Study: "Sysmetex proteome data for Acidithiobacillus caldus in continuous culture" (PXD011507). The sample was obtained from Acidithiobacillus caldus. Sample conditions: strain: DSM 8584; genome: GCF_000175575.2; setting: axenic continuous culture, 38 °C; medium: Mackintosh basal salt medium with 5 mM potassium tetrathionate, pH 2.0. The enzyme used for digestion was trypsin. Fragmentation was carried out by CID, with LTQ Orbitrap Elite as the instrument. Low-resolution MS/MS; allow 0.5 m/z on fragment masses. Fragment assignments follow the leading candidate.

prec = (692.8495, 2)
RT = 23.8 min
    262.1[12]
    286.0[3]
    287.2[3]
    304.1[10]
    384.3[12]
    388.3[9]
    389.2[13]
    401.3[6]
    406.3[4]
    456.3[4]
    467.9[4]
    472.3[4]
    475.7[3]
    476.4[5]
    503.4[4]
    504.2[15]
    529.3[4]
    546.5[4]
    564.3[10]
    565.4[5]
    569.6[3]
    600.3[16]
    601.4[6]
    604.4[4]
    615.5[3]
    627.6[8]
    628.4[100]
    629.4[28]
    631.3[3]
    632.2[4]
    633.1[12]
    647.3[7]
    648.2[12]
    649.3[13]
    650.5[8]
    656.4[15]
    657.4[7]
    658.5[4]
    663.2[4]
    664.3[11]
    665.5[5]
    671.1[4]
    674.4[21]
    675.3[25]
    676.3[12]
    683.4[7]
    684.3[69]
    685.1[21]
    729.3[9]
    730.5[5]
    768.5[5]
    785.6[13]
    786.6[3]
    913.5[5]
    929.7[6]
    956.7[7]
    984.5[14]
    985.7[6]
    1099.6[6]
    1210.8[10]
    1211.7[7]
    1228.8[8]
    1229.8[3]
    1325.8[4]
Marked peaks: 304.1: y2; 384.3: y3-NH3 or b7-H2O++; 401.3: y3; 456.3: b4; 472.3: y4; 600.3: y5; 601.4: y5 isotope; 628.4: a6; 656.4: b6; 657.4: b6 isotope; 684.3: precursor-H2O++; 729.3: y6; 730.5: y6 isotope; 785.6: b7; 786.6: b7 isotope; 913.5: b8; 984.5: b9; 985.7: b9 isotope; 1099.6: y10; 1210.8: b11; 1228.8: y11; 1229.8: y11 isotope
Potential peptides:
1. REAVAEEQAPER - 99%
Backbone bonds with an ion: 9 of 11 | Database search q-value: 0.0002 | Source protein: Translation initiation factor IF-2 (infB, A0A1E7YJR0) | Protein's organism: Acidithiobacillus caldus